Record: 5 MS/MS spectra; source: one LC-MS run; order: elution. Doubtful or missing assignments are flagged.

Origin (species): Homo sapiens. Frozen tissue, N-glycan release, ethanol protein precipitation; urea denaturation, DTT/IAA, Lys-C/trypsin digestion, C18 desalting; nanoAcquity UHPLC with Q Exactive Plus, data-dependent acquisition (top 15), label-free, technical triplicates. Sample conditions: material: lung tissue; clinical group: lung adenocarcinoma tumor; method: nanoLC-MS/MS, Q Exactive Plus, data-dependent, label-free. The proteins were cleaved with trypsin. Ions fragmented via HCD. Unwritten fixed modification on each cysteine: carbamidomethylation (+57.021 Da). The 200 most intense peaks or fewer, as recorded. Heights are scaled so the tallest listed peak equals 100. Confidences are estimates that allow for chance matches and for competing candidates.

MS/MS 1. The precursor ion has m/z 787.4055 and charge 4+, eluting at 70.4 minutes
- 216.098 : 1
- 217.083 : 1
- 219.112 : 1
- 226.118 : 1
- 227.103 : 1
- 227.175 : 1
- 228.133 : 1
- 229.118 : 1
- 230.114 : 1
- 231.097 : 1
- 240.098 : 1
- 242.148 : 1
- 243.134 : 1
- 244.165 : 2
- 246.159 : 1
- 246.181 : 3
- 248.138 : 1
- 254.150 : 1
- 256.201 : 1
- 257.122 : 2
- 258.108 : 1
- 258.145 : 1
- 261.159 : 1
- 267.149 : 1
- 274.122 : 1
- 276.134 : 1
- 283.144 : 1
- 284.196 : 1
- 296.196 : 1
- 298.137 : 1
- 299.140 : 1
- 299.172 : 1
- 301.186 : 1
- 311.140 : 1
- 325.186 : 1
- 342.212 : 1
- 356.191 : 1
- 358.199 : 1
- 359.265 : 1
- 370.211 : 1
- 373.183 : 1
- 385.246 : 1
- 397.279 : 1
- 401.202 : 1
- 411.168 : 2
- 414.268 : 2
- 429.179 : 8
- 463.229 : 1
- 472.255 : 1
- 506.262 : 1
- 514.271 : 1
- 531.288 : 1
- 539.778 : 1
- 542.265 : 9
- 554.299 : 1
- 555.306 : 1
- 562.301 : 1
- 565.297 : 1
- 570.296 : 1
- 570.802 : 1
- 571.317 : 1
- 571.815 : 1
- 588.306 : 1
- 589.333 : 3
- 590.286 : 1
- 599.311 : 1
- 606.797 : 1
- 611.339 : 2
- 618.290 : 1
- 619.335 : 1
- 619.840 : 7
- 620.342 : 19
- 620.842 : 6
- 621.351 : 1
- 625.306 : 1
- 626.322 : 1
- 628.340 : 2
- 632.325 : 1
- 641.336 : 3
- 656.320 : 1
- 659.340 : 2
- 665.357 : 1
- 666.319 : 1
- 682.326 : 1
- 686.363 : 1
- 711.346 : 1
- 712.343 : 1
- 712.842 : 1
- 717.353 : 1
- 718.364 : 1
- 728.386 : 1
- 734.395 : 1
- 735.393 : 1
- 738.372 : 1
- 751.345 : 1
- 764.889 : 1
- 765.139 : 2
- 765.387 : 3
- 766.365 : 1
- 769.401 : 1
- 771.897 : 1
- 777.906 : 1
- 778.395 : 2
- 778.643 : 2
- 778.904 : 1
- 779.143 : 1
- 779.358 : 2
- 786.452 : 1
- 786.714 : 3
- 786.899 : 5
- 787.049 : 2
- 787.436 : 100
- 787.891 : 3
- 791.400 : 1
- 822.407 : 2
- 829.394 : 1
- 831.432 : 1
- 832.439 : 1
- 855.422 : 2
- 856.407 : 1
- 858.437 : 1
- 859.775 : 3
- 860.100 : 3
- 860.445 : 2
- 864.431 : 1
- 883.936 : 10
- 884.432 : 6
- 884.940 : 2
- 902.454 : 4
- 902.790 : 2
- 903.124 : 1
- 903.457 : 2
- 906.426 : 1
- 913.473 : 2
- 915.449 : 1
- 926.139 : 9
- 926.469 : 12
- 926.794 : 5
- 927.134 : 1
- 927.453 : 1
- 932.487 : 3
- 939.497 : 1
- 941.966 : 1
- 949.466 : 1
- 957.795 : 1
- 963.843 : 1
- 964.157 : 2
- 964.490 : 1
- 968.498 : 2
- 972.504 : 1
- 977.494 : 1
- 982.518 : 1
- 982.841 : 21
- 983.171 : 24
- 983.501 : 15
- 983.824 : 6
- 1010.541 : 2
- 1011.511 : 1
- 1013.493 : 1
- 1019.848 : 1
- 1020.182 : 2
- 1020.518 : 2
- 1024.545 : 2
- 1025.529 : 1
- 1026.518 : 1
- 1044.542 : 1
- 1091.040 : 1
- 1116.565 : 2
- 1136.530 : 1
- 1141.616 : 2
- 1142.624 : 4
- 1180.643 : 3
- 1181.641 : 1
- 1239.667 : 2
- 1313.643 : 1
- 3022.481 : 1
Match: AQGIAQGAIRGAVADTRDTEQTLYQVQER via the M+1 peak
Probability: 0.90
Other contenders: none in contention
Matched intensity: 31%
Taxon: Homo sapiens
Fragment ions: 531.29 [y4+], 659.34 [y5+ +Q], 822.41 [y6+ +Y], 883.94 [y14++], 1026.52 [y17++ +VAD], 859.78 [y23+++], 902.45 [y24+++ +Q], 926.14 [y25+++ +A], 963.84 [y26+++ +I], 982.84 [y27+++ +G], 1025.53 [y28+++ +Q], 257.12 [b3+ +AQG], 370.21 [b4+ +I], 626.32 [b7+ +AQG], 514.27 [y4-NH3+], 641.34 [y5-H2O+], 240.10 [b3-NH3+], 982.52 [b20-H2O++], 342.21 [a4+], 228.13 [internal GAV], 242.15 [internal GIA], 299.17 [internal QGI], 356.19 [internal QVQ], 373.18 [internal DTR], 506.26 [internal QTLY], 884.43 [y14++ iso1], 884.94 [y14++ iso2], 902.79 [y24+++ iso1], 903.12 [y24+++ iso2], 903.46 [y24+++ iso3], 926.47 [y25+++ iso1], 983.17 [y27+++ iso1], 983.50 [y27+++ iso2]

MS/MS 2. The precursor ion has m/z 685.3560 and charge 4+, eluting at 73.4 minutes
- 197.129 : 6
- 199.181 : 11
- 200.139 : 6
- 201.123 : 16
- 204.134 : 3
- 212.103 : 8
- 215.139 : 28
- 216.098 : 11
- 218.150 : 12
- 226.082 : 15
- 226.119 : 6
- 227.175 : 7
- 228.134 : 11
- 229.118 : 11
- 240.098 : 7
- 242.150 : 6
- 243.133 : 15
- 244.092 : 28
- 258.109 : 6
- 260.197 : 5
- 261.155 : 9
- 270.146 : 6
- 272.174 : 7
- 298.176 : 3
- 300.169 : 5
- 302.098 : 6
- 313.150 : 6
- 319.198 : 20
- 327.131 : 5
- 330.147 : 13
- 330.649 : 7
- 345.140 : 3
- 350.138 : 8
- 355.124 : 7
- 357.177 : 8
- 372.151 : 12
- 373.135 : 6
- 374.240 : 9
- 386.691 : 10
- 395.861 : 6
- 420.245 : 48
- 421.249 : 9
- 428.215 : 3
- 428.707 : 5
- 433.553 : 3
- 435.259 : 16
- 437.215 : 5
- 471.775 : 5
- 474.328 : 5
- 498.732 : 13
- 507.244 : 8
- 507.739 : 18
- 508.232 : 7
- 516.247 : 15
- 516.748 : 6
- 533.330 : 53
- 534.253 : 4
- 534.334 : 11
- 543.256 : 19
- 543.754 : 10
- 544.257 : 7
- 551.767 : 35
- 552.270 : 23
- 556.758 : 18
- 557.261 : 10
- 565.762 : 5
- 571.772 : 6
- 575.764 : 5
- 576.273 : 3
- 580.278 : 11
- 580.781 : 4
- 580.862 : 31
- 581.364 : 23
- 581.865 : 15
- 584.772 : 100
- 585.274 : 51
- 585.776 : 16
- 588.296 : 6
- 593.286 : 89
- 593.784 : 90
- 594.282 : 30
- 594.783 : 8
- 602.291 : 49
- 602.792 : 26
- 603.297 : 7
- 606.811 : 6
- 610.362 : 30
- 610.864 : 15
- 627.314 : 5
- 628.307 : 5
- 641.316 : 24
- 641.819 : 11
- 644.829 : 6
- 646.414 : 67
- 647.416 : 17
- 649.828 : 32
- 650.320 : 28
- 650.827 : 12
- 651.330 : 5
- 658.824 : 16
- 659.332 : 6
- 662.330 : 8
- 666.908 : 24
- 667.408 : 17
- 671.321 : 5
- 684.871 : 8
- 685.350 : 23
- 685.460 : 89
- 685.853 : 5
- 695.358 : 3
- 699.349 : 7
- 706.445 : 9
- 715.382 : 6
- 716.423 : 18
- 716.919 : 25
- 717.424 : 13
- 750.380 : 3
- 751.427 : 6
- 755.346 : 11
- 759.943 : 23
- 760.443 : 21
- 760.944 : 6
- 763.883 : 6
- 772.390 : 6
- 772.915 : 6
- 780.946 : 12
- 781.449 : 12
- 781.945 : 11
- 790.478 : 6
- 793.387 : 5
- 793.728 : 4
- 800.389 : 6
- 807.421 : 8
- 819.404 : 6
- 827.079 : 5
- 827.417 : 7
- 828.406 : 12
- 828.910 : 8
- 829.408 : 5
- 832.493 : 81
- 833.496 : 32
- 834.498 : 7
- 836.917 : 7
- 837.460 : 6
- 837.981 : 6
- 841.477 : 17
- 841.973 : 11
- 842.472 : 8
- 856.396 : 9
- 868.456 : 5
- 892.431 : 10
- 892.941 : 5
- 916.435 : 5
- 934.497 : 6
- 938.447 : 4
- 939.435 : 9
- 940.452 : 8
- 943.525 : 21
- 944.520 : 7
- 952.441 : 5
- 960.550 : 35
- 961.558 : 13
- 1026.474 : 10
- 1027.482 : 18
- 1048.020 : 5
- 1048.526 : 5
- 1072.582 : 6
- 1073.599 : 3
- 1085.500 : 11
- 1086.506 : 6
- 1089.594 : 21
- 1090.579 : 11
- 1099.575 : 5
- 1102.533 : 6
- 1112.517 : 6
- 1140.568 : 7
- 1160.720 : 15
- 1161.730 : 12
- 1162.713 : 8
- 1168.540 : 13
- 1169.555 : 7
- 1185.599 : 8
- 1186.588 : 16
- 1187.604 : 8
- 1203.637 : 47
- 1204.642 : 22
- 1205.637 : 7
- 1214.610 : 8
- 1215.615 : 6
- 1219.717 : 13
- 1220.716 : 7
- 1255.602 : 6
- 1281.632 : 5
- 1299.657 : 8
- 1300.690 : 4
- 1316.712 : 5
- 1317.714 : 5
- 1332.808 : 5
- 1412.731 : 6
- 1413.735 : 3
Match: (carb)-M(ox)VSHHNLTTGATLINEQWLLTTAK
Probability: 0.90
Other contenders: none in contention
Matched intensity: 23%
Fragment ions: 218.15 [y2+ +AK], 319.20 [y3+ +T], 420.25 [y4+ +T], 533.33 [y5+ +L], 646.41 [y6+ +L], 832.49 [y7+ +W], 960.55 [y8+ +Q], 1089.59 [y9+ +E], 1203.64 [y10+ +N], 1316.71 [y11+ +I], 200.14 [y2-H2O+], 201.12 [y2-NH3+], 943.53 [y8-NH3+], 471.78 [y8-H2O++], 226.12 [b2-CH4SO+], 313.15 [b3-CH4SO+], 685.35 [p++++], 357.18 [internal INE], 372.15 [internal NEQ], 421.25 [y4+ iso1], 534.33 [y5+ iso1], 647.42 [y6+ iso1], 833.50 [y7+ iso1], 834.50 [y7+ iso2], 961.56 [y8+ iso1], 1204.64 [y10+ iso1], 1205.64 [y10+ iso2], 1317.71 [y11+ iso1]

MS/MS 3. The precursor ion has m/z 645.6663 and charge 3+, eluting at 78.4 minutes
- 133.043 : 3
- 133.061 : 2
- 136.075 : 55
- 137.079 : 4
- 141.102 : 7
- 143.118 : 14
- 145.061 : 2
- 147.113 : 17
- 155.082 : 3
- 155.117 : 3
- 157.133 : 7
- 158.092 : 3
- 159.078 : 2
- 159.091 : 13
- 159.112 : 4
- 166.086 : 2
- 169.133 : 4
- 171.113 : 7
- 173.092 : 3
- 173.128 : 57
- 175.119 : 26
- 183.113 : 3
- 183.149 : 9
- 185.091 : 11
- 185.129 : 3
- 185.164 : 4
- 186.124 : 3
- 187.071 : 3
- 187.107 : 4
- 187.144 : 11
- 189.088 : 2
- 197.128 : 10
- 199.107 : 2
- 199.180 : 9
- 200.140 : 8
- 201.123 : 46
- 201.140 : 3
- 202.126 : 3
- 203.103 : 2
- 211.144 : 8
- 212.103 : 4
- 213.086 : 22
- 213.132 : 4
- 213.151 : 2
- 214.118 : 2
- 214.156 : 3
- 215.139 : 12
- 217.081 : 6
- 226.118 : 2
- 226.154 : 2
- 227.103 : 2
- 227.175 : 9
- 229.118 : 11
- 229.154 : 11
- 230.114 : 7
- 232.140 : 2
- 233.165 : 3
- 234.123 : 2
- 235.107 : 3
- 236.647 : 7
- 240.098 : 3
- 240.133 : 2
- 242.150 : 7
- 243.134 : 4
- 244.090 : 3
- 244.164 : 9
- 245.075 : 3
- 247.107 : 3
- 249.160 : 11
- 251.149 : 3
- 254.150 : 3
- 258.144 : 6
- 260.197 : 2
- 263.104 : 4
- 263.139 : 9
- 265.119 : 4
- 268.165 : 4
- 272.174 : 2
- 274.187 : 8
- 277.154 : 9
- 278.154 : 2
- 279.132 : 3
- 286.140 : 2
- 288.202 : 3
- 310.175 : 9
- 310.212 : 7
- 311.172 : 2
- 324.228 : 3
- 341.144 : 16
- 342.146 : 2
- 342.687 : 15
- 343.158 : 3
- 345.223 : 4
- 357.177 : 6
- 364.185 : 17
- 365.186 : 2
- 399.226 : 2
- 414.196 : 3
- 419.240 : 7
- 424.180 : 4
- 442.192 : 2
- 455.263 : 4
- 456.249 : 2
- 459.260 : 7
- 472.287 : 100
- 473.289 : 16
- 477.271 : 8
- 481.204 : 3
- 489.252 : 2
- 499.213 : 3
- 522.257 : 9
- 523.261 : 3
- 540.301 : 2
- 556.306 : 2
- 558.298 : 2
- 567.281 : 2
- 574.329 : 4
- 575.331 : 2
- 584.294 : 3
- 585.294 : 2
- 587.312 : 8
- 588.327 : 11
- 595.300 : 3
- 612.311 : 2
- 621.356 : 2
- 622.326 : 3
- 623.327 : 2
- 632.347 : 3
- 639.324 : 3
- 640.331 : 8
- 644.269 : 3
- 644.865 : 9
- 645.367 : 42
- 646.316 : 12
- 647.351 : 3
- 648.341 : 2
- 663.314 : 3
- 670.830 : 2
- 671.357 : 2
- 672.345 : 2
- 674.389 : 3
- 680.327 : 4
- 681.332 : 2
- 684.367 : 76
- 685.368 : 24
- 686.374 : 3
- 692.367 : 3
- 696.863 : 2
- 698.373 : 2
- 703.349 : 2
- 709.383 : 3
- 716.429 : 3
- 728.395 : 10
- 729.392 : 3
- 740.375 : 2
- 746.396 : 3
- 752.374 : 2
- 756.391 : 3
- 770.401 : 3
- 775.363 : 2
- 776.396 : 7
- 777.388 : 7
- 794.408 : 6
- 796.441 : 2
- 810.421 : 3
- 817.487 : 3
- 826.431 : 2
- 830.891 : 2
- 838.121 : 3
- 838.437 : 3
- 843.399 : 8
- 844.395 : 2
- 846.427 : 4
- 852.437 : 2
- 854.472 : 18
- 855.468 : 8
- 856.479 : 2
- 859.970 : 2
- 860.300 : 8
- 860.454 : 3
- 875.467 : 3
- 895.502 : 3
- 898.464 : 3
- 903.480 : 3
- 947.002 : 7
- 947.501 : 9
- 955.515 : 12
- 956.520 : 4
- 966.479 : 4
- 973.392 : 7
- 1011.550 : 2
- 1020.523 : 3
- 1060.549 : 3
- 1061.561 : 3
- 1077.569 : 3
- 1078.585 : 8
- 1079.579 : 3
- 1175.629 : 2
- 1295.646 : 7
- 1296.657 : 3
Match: TVYLYPN(deam)QTGLPDPLSR
Probability: 0.70
Other contenders: TVYLYPNQ(deam)TGLPDPLSR [0.30]
Taxon: Homo sapiens
Fragment ions (first sequence): 175.12 [y1+ +R], 472.29 [y4+ +PLS], 236.65 [y4++], 587.31 [y5+ +D], 684.37 [y6+ +P], 342.69 [y6++], 399.23 [y7++ +L], 854.47 [y8+ +G], 955.52 [y9+ +T], 1295.65 [y12+ +PN(deam)Q], 648.34 [y12++], 201.12 [b2+ +TV], 364.19 [b3+ +Y], 477.27 [b4+ +L], 640.33 [b5+ +Y], 158.09 [y1-NH3+], 455.26 [y4-NH3+], 639.32 [y12-H2O++], 183.11 [b2-H2O+], 459.26 [b4-H2O+], 622.33 [b5-H2O+], 173.13 [a2+], 143.12 [internal GL-CO], 159.08 [internal TG], 171.11 [internal GL], 183.15 [internal LP-CO], 185.09 [internal PN(deam)-CO], 211.14 [internal LP], 212.10 [internal QT-H2O], 213.09 [internal PN(deam)], 230.11 [internal QT], 244.09 [internal N(deam)Q], 249.16 [internal YL-CO], 263.14 [internal VY], 268.17 [internal GLP], 277.15 [internal YL], 341.14 [internal PN(deam)Q], 442.19 [internal PN(deam)QT], 499.21 [internal PN(deam)QTG], 136.08 [immonium Y], 137.08 [immonium Y iso1], 202.13 [b2+ iso1], 342.15 [internal PN(deam)Q iso1], 365.19 [b3+ iso1], 473.29 [y4+ iso1], 623.33 [b5-H2O+ iso1], 685.37 [y6+ iso1], 686.37 [y6+ iso2], 855.47 [y8+ iso1], 856.48 [y8+ iso2], 956.52 [y9+ iso1], 1296.66 [y12+ iso1]

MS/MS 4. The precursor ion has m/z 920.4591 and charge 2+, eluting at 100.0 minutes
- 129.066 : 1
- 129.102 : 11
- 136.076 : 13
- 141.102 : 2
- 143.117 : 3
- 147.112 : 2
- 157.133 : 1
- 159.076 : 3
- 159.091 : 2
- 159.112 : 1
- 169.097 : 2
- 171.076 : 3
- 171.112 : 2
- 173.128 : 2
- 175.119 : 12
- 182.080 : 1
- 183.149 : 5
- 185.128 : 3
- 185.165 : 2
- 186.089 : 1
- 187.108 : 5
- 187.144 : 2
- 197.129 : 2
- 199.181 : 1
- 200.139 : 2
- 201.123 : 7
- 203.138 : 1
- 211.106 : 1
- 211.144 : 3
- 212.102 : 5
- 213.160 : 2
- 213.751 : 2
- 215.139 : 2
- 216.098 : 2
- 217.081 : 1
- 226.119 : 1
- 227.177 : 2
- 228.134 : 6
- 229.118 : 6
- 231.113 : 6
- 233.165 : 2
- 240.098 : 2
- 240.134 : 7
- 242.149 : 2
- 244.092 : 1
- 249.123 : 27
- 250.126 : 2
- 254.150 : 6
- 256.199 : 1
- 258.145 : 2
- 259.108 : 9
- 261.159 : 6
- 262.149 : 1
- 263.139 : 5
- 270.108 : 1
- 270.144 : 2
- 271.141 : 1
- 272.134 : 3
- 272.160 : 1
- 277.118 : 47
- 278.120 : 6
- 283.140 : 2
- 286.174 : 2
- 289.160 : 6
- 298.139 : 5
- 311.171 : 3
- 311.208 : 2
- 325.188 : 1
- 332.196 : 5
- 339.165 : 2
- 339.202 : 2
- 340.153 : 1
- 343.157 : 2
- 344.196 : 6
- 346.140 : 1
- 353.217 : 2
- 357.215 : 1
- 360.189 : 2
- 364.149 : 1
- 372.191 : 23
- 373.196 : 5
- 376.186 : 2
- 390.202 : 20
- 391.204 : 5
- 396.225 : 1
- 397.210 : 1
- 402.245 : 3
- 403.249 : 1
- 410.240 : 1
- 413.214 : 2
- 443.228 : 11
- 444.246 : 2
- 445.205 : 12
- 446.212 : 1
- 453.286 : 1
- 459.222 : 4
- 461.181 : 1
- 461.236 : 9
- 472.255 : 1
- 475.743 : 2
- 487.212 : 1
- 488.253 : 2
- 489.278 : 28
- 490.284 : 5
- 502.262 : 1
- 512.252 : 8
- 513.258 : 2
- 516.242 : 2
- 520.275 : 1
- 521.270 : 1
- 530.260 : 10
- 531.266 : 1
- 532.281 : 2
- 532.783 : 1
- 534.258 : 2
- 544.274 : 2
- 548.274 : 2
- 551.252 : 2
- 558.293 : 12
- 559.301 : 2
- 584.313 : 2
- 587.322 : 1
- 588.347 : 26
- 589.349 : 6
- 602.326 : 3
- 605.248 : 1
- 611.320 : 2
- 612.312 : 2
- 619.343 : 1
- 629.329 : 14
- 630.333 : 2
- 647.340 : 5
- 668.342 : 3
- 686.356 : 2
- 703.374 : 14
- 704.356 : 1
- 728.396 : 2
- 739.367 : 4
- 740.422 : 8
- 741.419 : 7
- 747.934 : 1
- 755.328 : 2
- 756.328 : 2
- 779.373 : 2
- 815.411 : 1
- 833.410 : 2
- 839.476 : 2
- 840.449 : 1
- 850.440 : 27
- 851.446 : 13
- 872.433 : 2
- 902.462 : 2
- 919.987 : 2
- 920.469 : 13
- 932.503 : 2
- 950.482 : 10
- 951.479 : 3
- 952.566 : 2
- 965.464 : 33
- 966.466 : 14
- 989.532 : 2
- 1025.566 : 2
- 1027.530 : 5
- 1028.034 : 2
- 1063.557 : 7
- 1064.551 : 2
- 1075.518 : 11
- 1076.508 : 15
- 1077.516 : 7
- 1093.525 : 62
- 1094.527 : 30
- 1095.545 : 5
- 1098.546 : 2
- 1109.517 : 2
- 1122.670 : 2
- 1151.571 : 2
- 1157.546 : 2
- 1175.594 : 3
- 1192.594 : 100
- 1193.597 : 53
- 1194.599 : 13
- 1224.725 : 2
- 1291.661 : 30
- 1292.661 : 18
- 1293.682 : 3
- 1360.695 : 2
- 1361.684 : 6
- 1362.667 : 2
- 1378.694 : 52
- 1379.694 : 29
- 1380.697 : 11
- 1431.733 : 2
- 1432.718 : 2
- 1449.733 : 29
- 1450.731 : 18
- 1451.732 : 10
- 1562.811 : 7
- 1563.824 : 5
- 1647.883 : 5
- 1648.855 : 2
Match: EFLASVVQDFDVSLNR via the M+1 peak
Probability: 0.90
Other contenders: none in contention
Matched intensity: 74%
Taxon: Homo sapiens
Fragment ions: 175.12 [y1+ +R], 289.16 [y2+ +N], 402.25 [y3+ +L], 489.28 [y4+ +S], 588.35 [y5+ +V], 703.37 [y6+ +D], 850.44 [y7+ +F], 965.46 [y8+ +D], 1093.53 [y9+ +Q], 1192.59 [y10+ +V], 1291.66 [y11+ +V], 1378.69 [y12+ +S], 1449.73 [y13+ +A], 1562.81 [y14+ +L], 277.12 [b2+ +EF], 390.20 [b3+ +L], 461.24 [b4+ +A], 548.27 [b5+ +S], 647.34 [b6+ +V], 272.13 [y2-NH3+], 472.26 [y4-NH3+], 833.41 [y7-NH3+], 1075.52 [y9-H2O+], 1076.51 [y9-NH3+], 1360.70 [y12-H2O+], 1431.73 [y13-H2O+], 259.11 [b2-H2O+], 372.19 [b3-H2O+], 443.23 [b4-H2O+], 530.26 [b5-H2O+], 629.33 [b6-H2O+], 728.40 [b7-H2O+], 249.12 [a2+], 520.28 [a5+], 619.34 [a6+], 157.13 [internal LA-CO], 159.08 [internal AS], 159.11 [internal SV-CO], 169.10 [internal SV-H2O], 173.13 [internal SL-CO], 185.13 [internal LA], 187.11 [internal SV], 200.14 [internal VQ-CO], 201.12 [internal SL], 216.10 [internal QD-CO], 228.13 [internal VQ], 233.17 [internal FL-CO], 240.13 [internal ASV-H2O], 244.09 [internal QD], 254.15 [internal LAS-H2O], 258.15 [internal ASV], 261.16 [internal FL], 272.16 [internal LAS], 286.17 [internal SVV], 332.20 [internal FLA], 357.22 [internal ASVV], 250.13 [a2+ iso1], 278.12 [b2+ iso1], 373.20 [b3-H2O+ iso1], 391.20 [b3+ iso1], 403.25 [y3+ iso1], 490.28 [y4+ iso1], 531.27 [b5-H2O+ iso1], 589.35 [y5+ iso1], 630.33 [b6-H2O+ iso1], 851.45 [y7+ iso1], 966.47 [y8+ iso1], 1077.52 [y9-NH3+ iso1], 1094.53 [y9+ iso1], 1193.60 [y10+ iso1], 1194.60 [y10+ iso2], 1292.66 [y11+ iso1], 1379.69 [y12+ iso1], 1380.70 [y12+ iso2], 1450.73 [y13+ iso1], 1451.73 [y13+ iso2], 1563.82 [y14+ iso1]

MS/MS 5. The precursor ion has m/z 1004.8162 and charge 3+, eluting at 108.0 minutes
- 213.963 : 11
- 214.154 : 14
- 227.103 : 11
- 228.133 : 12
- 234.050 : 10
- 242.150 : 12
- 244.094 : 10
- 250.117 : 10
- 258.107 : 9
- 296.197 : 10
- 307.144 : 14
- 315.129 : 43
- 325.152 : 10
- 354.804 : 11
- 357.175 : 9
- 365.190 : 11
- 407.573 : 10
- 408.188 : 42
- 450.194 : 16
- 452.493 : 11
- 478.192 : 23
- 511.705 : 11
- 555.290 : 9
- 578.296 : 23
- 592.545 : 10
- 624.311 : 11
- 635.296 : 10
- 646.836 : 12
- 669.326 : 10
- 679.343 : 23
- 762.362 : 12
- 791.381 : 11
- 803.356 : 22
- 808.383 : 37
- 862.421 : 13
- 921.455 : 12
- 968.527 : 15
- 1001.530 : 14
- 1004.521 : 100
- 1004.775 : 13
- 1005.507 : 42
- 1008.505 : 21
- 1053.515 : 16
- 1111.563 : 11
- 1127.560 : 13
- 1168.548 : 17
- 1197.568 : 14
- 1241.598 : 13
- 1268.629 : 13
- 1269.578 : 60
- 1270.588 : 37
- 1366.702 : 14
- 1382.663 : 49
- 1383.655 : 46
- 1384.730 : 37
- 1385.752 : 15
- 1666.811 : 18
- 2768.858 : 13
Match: AENYPEVSIDQVGQVLTCSLETGLTCK via the M+1 peak
Probability: 0.90
Other contenders: none in contention
Matched intensity: 47%
Taxon: Homo sapiens
Fragment ions: 307.14 [y2+ +CK], 408.19 [y3+ +T], 578.30 [y5+ +GL], 679.34 [y6+ +T], 808.38 [y7+ +E], 1008.51 [y9+ +SL], 1269.58 [y11+ +TC], 635.30 [y11++], 1382.66 [y12+ +L], 1666.81 [y15+ +GQV], 315.13 [b3+ +AEN], 478.19 [b4+ +Y], 803.36 [b7+ +PEV], 450.19 [a4+], 227.10 [internal PE], 228.13 [internal QV], 244.09 [internal EN], 357.18 [internal IDQ], 1270.59 [y11+ iso1], 1383.66 [y12+ iso1]